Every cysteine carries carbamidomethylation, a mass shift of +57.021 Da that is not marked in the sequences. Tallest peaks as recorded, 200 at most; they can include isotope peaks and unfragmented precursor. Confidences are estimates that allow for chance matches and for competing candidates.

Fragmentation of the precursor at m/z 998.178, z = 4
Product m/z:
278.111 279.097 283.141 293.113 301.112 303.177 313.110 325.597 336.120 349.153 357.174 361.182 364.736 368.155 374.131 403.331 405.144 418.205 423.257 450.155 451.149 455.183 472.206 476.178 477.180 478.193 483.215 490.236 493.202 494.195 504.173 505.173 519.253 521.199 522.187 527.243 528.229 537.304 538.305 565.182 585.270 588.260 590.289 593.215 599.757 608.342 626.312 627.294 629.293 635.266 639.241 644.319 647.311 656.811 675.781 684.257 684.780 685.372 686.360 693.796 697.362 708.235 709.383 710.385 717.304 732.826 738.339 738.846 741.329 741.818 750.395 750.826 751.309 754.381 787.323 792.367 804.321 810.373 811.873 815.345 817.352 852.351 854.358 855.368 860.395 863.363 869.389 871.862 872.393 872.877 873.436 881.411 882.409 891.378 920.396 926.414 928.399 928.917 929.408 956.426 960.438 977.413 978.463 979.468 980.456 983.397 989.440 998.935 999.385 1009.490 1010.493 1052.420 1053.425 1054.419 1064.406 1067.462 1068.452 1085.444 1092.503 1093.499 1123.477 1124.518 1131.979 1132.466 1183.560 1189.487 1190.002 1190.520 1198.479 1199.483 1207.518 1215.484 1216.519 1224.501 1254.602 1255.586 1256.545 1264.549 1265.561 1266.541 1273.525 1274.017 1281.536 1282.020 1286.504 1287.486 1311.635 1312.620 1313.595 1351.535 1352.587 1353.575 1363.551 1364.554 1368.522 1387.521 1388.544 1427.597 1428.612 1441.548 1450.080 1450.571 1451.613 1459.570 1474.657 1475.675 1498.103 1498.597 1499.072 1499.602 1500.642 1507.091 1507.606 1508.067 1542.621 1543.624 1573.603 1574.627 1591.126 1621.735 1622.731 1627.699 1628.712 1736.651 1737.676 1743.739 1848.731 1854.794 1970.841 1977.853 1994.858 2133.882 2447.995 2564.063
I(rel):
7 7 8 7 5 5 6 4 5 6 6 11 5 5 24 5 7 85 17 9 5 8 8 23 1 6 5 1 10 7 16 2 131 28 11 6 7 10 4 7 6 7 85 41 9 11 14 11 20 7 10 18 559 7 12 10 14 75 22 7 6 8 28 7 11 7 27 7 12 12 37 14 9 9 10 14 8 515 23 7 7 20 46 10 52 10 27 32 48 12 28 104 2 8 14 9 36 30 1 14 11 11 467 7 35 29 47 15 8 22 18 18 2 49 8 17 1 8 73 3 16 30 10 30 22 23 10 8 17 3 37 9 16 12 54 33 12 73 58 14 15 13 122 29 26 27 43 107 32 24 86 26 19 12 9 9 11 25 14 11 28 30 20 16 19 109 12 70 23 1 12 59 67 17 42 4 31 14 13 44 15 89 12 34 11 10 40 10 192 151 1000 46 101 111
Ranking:
1. KDQSEEHETNSTLQDLDYENADYGDNPAYGATGEGR, probability 99%
Modifications: none; Chemical formula: C164H241N47O70; Intensity explained: 45%; Cleavages seen: 24 of 35; Protein match: Peroxin 22-like protein (SMACR_07788, A0A8S8ZNP8)
Peak annotations:
internal-DY: 279.10
internal-YE: 293.11
internal-NAD: 301.11
internal-LQD: 357.17
y3: 361.18
internal-HET: 368.16
y4: 418.21
internal-YGDN: 450.16
internal-YENA: 478.19
y5: 519.25
b5: 588.26
y6: 590.29
b10^2: 599.76
y7-18: 629.29
y7: 647.31
b12-18^2: 684.78
b12^2: 693.80
b6: 717.30
b13-18^2: 741.33
b13-17^2: 741.82
y8-18: 792.37
y8: 810.37
b7: 854.36
b7 isotope: 855.37
b15-17^2: 863.36
b15^2: 871.86
y9: 881.41
y9 isotope: 882.41
b24^3: 928.40
y10-18: 960.44
b17-17^2: 977.41
y10: 978.46
y10 isotope: 979.47
b8: 983.40
b18^2: 1067.46
y11: 1092.50
y11 isotope: 1093.50
b19-17^2: 1123.48
b19^2: 1131.98
y12-17: 1190.52
b10: 1198.48
b10 isotope: 1199.48
y12: 1207.52
b21^2: 1224.50
y13: 1264.55
y13 isotope: 1265.56
b22-17^2: 1273.53
b22-17^2 isotope: 1274.02
b22^2: 1282.02
b23^2: 1363.55
y14: 1427.60
y14 isotope: 1428.61
b26-17^2: 1498.10
y15: 1542.62
y15 isotope: 1543.62
b14: 1627.70
b14 isotope: 1628.71
b17: 1970.84
b18: 2133.88
b21: 2448.00
Probable second peptide in the scan: GSNDFYGMNHYTANYIK [z=2] - b4 374.13, y3 423.26, b6 684.26, y6 709.38, b12 1387.52, y12 1474.66, y13 1621.74

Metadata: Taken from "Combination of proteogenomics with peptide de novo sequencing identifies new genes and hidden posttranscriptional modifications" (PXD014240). Sample origin: Sordaria macrospora. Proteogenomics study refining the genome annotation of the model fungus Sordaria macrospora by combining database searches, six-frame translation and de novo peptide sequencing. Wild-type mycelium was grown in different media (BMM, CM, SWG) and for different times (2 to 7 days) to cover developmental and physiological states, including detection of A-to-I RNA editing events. Sample conditions: strain: R19027 (wild type); genotype: wild type; genome: PRJNA391581; material: mycelium; time: 7 days; medium: BMM liquid medium; method: trypsin digestion, pH 8. For digestion, trypsin was used.